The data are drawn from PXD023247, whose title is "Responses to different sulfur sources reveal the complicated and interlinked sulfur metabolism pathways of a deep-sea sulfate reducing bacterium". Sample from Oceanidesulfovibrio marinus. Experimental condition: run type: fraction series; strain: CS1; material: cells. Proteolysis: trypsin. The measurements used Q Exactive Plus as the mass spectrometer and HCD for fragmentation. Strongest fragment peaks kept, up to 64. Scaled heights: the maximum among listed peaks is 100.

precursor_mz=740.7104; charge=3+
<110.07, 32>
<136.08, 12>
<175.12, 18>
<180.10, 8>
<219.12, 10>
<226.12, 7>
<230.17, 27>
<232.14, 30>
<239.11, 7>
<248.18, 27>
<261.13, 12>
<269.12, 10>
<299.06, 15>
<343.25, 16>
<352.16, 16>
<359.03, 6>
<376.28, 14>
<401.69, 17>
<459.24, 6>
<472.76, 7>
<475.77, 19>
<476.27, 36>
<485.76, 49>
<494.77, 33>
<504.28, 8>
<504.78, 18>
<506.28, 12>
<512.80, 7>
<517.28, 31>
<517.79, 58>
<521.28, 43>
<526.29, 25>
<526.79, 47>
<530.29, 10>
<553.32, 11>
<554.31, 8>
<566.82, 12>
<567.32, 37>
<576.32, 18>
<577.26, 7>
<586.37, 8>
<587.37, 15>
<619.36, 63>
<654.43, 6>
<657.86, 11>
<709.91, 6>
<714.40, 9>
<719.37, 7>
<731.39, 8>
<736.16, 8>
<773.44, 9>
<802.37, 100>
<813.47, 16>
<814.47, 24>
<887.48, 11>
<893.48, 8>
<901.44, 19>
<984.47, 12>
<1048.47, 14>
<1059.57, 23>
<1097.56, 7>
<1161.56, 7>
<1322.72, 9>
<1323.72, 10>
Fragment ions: [(175.12, "y1"), (232.14, "y2"), (577.26, "y5"), (802.37, "y7"), (401.69, "y7++"), (901.44, "y8"), (1048.47, "y9"), (1161.56, "y10"), (506.28, "b2"), (619.36, "b3"), (773.44, "b5"), (887.48, "b6"), (1059.57, "b8"), (984.47, "y9-CH4SO"), (1097.56, "y10-CH4SO"), (719.37, "precursor-CH4SO+++"), (269.12, "int. PGN"), (230.17, "cleaved tag")]
Putative IDs: {"[+229.1629]-EFLPGNTAIM[+15.9949]VPQTEDGR": 0.99}
Modified residues: a TMT 6/10/11-plex tag on the N-terminus and oxidation on M10 | Formula: C93[13C]4H155N24[15N]O32S | Theoretical neutral mass: 2219.1095 Da | Explained intensity: 33% | Bonds covered: 11 of 17 | Residues whose order the peaks leave open: E1-F2, P4-G5, T7-A8, P12-Q13, T14-D16